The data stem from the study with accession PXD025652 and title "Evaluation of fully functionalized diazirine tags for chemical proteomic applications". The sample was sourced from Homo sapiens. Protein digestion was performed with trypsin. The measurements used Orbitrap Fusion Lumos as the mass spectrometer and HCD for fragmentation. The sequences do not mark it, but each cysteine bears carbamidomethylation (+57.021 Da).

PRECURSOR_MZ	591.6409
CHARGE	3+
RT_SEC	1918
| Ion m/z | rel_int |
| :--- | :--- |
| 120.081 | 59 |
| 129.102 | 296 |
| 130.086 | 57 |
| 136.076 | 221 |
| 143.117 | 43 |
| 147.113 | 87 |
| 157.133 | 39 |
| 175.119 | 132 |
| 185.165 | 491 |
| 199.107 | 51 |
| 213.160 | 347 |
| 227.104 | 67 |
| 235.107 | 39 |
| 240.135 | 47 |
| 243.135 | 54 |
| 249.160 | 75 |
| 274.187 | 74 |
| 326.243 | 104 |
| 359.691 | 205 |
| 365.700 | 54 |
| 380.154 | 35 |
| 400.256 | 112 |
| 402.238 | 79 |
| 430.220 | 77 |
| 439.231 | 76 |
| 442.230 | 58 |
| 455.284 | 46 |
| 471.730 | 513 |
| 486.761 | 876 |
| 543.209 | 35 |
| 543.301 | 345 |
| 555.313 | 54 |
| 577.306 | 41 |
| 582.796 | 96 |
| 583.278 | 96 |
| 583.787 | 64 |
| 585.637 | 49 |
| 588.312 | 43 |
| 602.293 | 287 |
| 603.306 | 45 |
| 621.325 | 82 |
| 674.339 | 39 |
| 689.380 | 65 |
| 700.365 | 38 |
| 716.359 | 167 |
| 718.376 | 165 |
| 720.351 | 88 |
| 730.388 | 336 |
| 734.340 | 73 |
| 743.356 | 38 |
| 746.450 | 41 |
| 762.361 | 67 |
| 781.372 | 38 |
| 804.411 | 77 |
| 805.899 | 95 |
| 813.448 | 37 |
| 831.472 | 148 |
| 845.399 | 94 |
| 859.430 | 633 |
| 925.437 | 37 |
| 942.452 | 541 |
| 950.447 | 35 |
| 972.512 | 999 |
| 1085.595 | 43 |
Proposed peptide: YLKSEPIPESNDGPVK
Match confidence: probable
Other candidates: -
Monoisotopic mass: 1771.8992 Da
Mass error: +0.9 ppm
Species: Homo sapiens
Order not fixed by the main ion series: Y1-E5, S10-D12, G13-V15
Fragment assignments: y1 147.113; y4 400.256; y7 716.359; y8 845.399; y9 942.452; y9++ 471.730; b5 621.325; b6 718.376; b6++ 359.691; y1-H2O 129.102; y1-NH3 130.086; b6-H2O 700.365; b7-H2O 813.448; a2 249.160; precursor-H2O+++ 585.637; internal-KSEP 442.230; internal-PESND 543.209; imm. Y 136.076